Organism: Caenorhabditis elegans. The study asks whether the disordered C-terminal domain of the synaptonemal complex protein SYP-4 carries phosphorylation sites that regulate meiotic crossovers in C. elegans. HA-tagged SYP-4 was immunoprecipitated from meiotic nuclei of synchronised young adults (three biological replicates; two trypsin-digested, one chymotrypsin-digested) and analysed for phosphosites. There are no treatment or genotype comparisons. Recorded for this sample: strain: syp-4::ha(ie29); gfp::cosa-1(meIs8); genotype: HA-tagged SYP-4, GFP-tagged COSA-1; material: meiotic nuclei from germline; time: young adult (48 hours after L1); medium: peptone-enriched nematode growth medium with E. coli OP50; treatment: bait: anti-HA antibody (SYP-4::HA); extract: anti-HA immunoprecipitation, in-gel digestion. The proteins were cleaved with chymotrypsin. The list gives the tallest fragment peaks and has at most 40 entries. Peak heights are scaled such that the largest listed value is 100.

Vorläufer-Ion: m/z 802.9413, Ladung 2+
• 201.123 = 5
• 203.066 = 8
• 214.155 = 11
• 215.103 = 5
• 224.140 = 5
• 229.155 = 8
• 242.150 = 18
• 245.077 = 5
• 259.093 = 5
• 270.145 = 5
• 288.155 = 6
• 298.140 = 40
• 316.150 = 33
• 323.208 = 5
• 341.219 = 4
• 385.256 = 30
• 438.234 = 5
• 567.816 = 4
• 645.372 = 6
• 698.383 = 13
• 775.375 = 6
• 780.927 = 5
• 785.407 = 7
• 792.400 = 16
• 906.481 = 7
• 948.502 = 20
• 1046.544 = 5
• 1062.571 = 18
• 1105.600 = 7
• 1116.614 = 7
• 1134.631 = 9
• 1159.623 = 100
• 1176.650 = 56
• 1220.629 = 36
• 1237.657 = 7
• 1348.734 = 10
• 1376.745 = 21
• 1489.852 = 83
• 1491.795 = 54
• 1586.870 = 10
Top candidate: DSIIPPQRPTDRPL
Chance of being right: 0.99
Formula: C70H117N21O22; Calculated monoisotopic mass: 1603.8682 Da; Matched intensity: 64%; Protein match: Elongation factor 1-alpha (eef-1A.1, P53013); Organism: Caenorhabditis elegans; Neutral mass: 1603.868 Da; Order not shown by the fragments: P5-R8, P9-T10, P13-L14
Ion assignments:
229.155 → y2 +PL
385.256 → y3 +R
698.383 → y6 +PTD
1176.650 → y10
645.372 → y11^2+ +I
1489.852 → y13 +SI
203.066 → b2 +DS
316.150 → b3 +I
1105.600 → b10
1220.629 → b11 +D
1062.571 → y9-17
1159.623 → y10-17
298.140 → b3-18
288.155 → a3
201.123 → internal SI